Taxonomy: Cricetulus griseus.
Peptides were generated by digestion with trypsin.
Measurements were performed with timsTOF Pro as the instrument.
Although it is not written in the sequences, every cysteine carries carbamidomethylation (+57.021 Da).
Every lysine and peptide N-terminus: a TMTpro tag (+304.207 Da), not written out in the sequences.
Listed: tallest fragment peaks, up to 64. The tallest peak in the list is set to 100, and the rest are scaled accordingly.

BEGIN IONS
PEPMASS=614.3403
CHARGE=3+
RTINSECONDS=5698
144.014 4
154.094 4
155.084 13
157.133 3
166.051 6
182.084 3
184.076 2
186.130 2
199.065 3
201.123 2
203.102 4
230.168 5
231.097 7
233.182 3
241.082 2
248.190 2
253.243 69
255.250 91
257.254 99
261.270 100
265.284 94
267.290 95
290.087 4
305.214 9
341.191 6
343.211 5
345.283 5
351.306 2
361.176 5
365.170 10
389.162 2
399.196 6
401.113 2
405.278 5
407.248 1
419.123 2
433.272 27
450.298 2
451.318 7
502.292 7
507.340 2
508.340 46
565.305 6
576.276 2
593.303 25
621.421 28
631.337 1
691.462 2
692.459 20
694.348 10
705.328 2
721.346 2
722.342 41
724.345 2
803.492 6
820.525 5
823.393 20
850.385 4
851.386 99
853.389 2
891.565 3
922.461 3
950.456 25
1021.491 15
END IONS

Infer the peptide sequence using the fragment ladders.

The 3+ precursor at m/z 614.3403 corresponds to a neutral mass of 1839.999 Da.

y series | from C-terminus | start H2O + H+ (19.018):
y1 451.318: +432.300 = K(+304.21)
y2 508.340: +57.022 = G
y3 621.421: +113.081 = L/I
y4 692.459: +71.038 = A
y5 820.525: +128.066 = Q
y6 891.565: +71.040 = A
Subtracting the last y ion from MH+: 949.44 = a gap, left open

The b series is read from the N-terminus and starts from a proton (1.007):
b1 433.272: +432.265 = Q with the terminal +304.21
b2 593.303: +160.031 = C(+57.02)
b3 722.342: +129.039 = E
b4 851.386: +129.044 = E
b5 950.456: +99.070 = V
b6 1021.491: +71.035 = A

Peptide match QCEEVAQALGK; calc. mass 1840.001 Da. The masses do not tell L from I, so that choice is not read from the ladders.

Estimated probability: 0.99
Fragment annotation: 305.214 is tag ion | 401.113 is CEE-H2O internal | 405.278 is a1+ | 419.123 is CEE internal | 433.272 is b1+ | 451.318 is y1+ | 508.340 is y2+ | 565.305 is a2+ | 576.276 is b2-NH3+ | 593.303 is b2+ | 621.421 is y3+ | 692.459 is y4+ | 694.348 is a3+ | 722.342 is b3+ | 803.492 is y5-NH3+ | 820.525 is y5+ | 823.393 is a4+ | 851.386 is b4+ | 891.565 is y6+ | 922.461 is a5+ | 950.456 is b5+ | 1021.491 is b6+